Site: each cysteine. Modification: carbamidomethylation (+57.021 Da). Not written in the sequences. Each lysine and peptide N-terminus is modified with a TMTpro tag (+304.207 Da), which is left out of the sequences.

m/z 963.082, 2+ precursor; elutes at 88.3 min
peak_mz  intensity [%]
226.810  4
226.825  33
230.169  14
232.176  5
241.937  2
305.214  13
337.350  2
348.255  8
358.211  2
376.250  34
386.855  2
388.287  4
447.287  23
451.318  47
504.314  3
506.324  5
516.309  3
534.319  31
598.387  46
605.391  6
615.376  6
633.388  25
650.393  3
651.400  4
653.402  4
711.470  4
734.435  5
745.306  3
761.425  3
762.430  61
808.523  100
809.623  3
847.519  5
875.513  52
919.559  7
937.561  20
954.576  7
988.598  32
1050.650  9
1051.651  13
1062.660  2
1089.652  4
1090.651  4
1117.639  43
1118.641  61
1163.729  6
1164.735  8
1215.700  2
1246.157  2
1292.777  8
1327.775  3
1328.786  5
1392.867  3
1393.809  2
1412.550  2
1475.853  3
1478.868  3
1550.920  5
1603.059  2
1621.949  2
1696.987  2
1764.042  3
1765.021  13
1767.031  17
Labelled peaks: 451.32 (y1 +K), 598.39 (y2 +F), 711.47 (y3 +I), 808.52 (y4 +P), 937.56 (y5 +E), 1050.65 (y6 +L), 1163.73 (y7 +L), 1292.78 (y8 +E), 1478.87 (y10 +SV), 376.25 (b1 +A), 447.29 (b2 +A), 534.32 (b3 +S), 633.39 (b4 +V), 762.43 (b5 +E), 875.51 (b6 +L), 988.60 (b7 +L), 1117.64 (b8 +E), 1327.78 (b10 +PI), 919.56 (y5-18), 516.31 (b3-18), 615.38 (b4-18), 348.26 (a1), 506.32 (a3), 605.39 (a4), 734.44 (a5), 847.52 (a6), 1089.65 (a8), 954.58 (p-17^2), 358.21 (int. PIF), 305.21 (tag ion), 1090.65 (a8 isotope), 1164.74 (y7 isotope)
Top hit: AASVELLEPIFK (confidence 0.99)
Formula: C78[13C]14H151N15[15N]4O24
Theoretical neutral mass: 1924.1530 Da
Intensity explained: 73%
Bond coverage: 11 of 11
Protein match: Elongation factor G 1 (fusA1, Q6MJ13)
Species: Bdellovibrio bacteriovorus
Observed mass: 1924.149 Da

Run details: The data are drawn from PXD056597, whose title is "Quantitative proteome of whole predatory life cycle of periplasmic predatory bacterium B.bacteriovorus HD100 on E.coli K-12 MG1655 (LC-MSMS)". Taxonomy: Bdellovibrio bacteriovorus HD100. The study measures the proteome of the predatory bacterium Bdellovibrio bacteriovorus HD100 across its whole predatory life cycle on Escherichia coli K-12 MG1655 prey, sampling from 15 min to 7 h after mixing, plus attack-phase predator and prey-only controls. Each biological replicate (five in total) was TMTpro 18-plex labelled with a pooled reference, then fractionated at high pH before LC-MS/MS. Sample details: strain: HD100 and K-12 MG1655; material: cell pellet; genotype: wild type; medium: Ca/HEPES buffer. Enzyme: trypsin. Spectrometer: Orbitrap Fusion Lumos.